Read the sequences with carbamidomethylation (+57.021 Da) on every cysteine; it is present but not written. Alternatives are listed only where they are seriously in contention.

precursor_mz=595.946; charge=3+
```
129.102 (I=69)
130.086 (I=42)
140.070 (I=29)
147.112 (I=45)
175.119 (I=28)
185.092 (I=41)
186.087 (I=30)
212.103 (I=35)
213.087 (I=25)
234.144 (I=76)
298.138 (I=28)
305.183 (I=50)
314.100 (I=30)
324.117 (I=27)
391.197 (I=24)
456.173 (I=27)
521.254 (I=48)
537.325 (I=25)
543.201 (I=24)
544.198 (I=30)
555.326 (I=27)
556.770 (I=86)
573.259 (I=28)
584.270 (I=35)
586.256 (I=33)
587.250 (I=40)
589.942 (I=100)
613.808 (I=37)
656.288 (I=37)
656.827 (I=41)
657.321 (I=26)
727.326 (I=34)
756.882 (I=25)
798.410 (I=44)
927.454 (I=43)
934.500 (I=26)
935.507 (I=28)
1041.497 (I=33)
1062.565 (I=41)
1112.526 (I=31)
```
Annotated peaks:
| m/z | ion |
|---|---|
| 147.112 | y1 |
| 234.144 | y2 |
| 305.183 | y3 |
| 555.326 | y5 |
| 798.410 | y7 |
| 927.454 | y8 |
| 1041.497 | y9 |
| 521.254 | y9^2 |
| 1112.526 | y10 |
| 556.770 | y10^2 |
| 656.827 | y12^2 |
| 129.102 | y1-H2O |
| 130.086 | y1-NH3 |
| 391.197 | y7-NH3^2 |
| 212.103 | b2-H2O |
| 213.087 | b2-NH3 |
| 456.173 | b4-H2O |
| 543.201 | b5-H2O |
| 656.288 | b6-H2O |
| 727.326 | b7-H2O |
| 589.942 | precursor-H2O^3 |
| 186.087 | int(AN) |
Leading candidate: QTEDSLANEQDHLASK (prob. 0.99)
PTMs: none
Formula: C72H116N22O31
Monoisotopic mass: 1784.8177 Da
Share of listed intensity explained: 63%
Bonds covered: 9 of 15
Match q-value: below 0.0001
Protein match: Kinectin (Ktn1, Q61595)
Species: Mus musculus
Measured neutral mass: 1784.816 Da
Order not shown by the fragments: Q1-D4, S5-L6, Q10-D11, H12-L13

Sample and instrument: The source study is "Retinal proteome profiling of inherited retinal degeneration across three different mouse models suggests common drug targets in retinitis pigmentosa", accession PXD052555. Source species: Mus musculus. Conditions of this sample: material: retina; genotype: wild type; health: healthy; time: postnatal day 38; setting: dark rearing to postnatal day 28, then cyclic light rearing for 9 days; sex: male. Protein cleavage by trypsin. Data were collected with HCD fragmentation on Q Exactive.